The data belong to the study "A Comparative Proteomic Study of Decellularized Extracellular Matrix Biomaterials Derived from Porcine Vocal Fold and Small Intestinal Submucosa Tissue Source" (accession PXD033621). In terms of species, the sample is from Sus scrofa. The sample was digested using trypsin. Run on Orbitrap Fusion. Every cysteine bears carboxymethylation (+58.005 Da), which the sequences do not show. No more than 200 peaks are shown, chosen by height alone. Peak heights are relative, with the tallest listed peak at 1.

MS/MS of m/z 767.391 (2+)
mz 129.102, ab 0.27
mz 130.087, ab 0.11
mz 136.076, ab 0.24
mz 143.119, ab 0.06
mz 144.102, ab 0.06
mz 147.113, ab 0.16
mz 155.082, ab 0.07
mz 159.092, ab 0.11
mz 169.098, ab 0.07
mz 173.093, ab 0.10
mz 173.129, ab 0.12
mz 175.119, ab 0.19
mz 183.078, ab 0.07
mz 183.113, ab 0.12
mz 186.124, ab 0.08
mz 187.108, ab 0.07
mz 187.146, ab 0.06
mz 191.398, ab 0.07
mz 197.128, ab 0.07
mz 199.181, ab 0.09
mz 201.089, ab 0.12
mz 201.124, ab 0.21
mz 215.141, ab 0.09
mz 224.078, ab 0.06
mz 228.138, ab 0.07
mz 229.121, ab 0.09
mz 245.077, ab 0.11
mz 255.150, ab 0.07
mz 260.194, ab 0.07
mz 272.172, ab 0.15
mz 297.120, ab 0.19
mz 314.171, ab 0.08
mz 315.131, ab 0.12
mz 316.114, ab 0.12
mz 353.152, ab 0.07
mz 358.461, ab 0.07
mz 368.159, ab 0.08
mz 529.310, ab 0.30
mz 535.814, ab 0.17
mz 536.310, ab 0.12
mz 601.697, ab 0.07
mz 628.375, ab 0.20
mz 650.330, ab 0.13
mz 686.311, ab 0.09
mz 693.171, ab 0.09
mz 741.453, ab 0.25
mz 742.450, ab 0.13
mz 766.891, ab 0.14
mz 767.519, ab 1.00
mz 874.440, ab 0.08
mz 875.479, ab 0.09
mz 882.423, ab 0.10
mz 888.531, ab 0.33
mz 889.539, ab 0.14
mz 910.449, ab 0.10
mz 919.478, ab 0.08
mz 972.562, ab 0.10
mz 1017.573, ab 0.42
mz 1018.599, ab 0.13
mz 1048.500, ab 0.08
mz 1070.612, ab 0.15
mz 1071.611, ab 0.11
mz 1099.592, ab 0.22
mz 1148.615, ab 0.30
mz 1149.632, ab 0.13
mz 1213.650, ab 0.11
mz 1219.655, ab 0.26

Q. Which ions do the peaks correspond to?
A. y1 +R at 175.119, y2 +P at 272.172, y5 +ASV at 529.310, y6 +V at 628.375, y8 +FL at 888.531, y9 +E at 1017.573, y10 +M at 1148.615, y11 +A at 1219.655, b3 +EGQ at 315.131, b3-H2O at 297.120, b4-H2O at 368.159, y8 13C at 889.539

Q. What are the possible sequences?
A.
  EGQAMEFLVASVPR	99%

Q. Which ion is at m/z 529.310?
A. What appears at m/z 529.310 is y5, namely the last 5 residues (ASVPR), charge 1+.

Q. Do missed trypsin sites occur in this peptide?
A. No missed sites.

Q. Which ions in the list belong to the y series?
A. y1, y2, y5, y6, y8, y9, y10 and y11.

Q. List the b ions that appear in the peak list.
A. b3.